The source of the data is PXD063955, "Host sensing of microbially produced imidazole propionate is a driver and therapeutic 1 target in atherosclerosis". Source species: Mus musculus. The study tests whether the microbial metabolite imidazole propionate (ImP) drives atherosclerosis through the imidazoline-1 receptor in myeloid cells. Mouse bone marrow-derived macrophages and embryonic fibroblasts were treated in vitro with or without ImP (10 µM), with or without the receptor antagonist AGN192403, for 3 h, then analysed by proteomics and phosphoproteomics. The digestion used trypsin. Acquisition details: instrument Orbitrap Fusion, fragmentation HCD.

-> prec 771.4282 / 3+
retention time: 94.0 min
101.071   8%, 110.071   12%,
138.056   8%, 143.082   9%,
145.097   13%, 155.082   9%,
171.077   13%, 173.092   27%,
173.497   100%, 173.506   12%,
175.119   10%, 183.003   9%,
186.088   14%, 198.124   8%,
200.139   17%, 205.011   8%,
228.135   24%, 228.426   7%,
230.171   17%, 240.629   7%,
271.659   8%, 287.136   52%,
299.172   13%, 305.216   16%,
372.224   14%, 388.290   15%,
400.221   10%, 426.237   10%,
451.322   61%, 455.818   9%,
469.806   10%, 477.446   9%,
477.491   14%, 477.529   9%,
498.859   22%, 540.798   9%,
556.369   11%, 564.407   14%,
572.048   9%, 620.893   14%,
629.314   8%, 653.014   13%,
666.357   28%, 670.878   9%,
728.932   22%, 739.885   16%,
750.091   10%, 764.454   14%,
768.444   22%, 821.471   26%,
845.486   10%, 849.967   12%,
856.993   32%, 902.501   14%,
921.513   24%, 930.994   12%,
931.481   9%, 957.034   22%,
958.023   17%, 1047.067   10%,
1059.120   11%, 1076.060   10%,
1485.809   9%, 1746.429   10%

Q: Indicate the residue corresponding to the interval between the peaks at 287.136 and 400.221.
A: Measured gap 113.085 versus residue mass 113.084: a match to leucine or isoleucine (L/I).

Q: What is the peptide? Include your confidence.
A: TANLAEANASEEDK[+304.2071]IK[+304.2071] (confidence 99%)

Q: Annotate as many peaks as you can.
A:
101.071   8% ?, 110.071   12% ?,
138.056   8% ?, 143.082   9% ?,
145.097   13% a2, 155.082   9% b2-H2O,
171.077   13% ?, 173.092   27% b2,
173.497   100% ?, 173.506   12% ?,
175.119   10% ?, 183.003   9% ?,
186.088   14% ?, 198.124   8% ?,
200.139   17% ?, 205.011   8% ?,
228.135   24% ?, 228.426   7% ?,
230.171   17% ?, 240.629   7% ?,
271.659   8% ?, 287.136   52% b3,
299.172   13% internal ANL, 305.216   16% tag ion,
372.224   14% a4, 388.290   15% ?,
400.221   10% b4, 426.237   10% ?,
451.322   61% y1, 455.818   9% ?,
469.806   10% ?, 477.446   9% ?,
477.491   14% ?, 477.529   9% ?,
498.859   22% y3²⁺, 540.798   9% ?,
556.369   11% y4²⁺, 564.407   14% y2,
572.048   9% ?, 620.893   14% y5²⁺,
629.314   8% ?, 653.014   13% ?,
666.357   28% ?, 670.878   9% ?,
728.932   22% y7²⁺, 739.885   16% ?,
750.091   10% ?, 764.454   14% y8²⁺,
768.444   22% ?, 821.471   26% y9²⁺,
845.486   10% ?, 849.967   12% ?,
856.993   32% y10²⁺, 902.501   14% ?,
921.513   24% y11²⁺, 930.994   12% ?,
931.481   9% b15²⁺, 957.034   22% y12²⁺,
958.023   17% ?, 1047.067   10% ?,
1059.120   11% ?, 1076.060   10% ?,
1485.809   9% ?, 1746.429   10% ?

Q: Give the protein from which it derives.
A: E3 ubiquitin-protein ligase RBBP6 (Rbbp6, P97868), residues 117 to 132.

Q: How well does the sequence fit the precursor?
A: The theoretical value, m/z 771.4245, yields a relative error of +4.8 ppm.

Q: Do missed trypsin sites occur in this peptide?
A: The count is 1, after K14.

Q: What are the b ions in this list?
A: b2, b3, b4 and b15.